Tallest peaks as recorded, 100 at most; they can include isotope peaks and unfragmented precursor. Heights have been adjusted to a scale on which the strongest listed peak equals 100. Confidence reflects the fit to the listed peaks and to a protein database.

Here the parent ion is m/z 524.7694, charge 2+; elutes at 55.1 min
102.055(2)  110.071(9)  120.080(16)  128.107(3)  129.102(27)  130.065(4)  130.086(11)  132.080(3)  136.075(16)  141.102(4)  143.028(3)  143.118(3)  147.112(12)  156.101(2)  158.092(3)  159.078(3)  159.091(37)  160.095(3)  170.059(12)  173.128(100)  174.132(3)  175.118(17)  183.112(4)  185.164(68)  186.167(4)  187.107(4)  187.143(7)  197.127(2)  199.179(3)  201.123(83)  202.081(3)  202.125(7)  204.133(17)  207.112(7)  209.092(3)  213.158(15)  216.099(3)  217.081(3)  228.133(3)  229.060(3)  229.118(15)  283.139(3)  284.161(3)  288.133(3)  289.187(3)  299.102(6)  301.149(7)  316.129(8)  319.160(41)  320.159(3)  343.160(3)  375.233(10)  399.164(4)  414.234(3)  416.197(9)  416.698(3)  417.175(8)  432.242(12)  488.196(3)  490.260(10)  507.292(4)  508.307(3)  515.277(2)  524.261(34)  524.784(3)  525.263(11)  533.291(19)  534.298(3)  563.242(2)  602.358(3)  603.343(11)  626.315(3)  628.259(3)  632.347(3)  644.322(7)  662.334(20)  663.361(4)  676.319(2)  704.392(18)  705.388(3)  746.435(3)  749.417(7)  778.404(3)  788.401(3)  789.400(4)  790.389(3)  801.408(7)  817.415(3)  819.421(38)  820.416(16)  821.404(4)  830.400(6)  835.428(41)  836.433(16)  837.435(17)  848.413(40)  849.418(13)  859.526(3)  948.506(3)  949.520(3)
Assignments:
147.112  y1
204.133  y2
319.160  y3
432.242  y4
533.291  y5
662.334  y6
848.413  y7
201.123  b2
129.102  y1-H2O
130.086  y1-NH3
187.107  y2-NH3
301.149  y3-H2O
414.234  y4-H2O
515.277  y5-H2O
644.322  y6-H2O
830.400  y7-H2O
416.197  y7-NH3++
183.112  b2-H2O
173.128  a2
229.118  IN(deam) internal
288.133  WE-CO internal
316.129  WE internal
399.164  WET-H2O internal
417.175  WET internal
102.055  imm. E
159.091  imm. W
160.095  imm. W M+1
174.132  a2 M+1
202.125  b2 M+1
416.698  y7-NH3++ M+1
534.298  y5 M+1
849.418  y7 M+1
Peptide call: SIWETIN(deam)GK [0.99]
Mods: deamidation on N7
Chemical formula: C47H73N11O16
Error: +0.5 ppm
Explained intensity: 50%
Bond coverage: 7 of 8
Precursor neutral mass: 1047.524 Da

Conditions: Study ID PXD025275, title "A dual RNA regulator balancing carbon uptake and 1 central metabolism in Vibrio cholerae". The sample was obtained from Vibrio cholerae O1 biovar El Tor str. N16961. The proteins were cleaved with trypsin. Tandem mass spectra were obtained on Q Exactive Plus by means of HCD fragmentation.